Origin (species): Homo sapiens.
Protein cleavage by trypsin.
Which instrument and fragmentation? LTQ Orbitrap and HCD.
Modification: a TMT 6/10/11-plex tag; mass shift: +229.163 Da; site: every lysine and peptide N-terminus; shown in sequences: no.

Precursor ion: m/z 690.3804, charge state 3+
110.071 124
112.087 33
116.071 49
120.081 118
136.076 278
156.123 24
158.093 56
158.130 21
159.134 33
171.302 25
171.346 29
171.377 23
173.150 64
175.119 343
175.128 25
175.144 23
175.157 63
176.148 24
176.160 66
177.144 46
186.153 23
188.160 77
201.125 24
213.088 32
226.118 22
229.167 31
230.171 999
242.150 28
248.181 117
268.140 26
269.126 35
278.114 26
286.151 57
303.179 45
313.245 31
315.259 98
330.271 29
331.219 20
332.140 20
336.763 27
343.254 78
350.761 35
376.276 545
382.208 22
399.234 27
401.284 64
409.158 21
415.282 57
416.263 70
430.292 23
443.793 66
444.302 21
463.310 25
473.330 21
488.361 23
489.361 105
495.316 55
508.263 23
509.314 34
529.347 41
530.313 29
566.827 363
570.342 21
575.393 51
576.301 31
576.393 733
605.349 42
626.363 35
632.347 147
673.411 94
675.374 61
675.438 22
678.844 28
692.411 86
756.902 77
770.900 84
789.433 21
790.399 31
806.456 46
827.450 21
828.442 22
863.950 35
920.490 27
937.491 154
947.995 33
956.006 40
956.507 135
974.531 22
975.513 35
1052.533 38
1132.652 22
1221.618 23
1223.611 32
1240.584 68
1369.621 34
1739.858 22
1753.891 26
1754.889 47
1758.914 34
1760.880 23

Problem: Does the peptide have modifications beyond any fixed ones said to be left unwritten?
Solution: None.

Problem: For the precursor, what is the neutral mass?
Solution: Neutral mass: 2068.119 Da; formula: (m/z − 1.00728) × 3.

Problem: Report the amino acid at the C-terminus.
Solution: The residue is arginine (R).

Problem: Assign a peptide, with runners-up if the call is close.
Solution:
1) IKEGMDMNYIIQR (confidence 0.99)

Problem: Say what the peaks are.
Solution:
- 112.087: imm(R-NH3)
- 136.076: imm(Y)
- 158.093: y1-NH3
- 175.119: y1
- 230.171: tag ion
- 286.151: y2-NH3
- 303.179: y2
- 315.259: a1
- 343.254: b1
- 350.761: b2²⁺
- 399.234: y3-NH3
- 409.158: int MNY
- 415.282: b3²⁺
- 416.263: y3
- 443.793: b4²⁺
- 509.314: b5²⁺
- 529.347: y4
- 566.827: b6²⁺
- 576.301: y12³⁺
- 632.347: b7²⁺
- 675.374: int KEGM
- 692.411: y5
- 770.900: b9²⁺
- 789.433: y6-NH3
- 806.456: y6
- 827.450: b10²⁺
- 863.950: y12²⁺
- 937.491: y7
- 1132.652: b6
- 1240.584: y10
- 1369.621: y11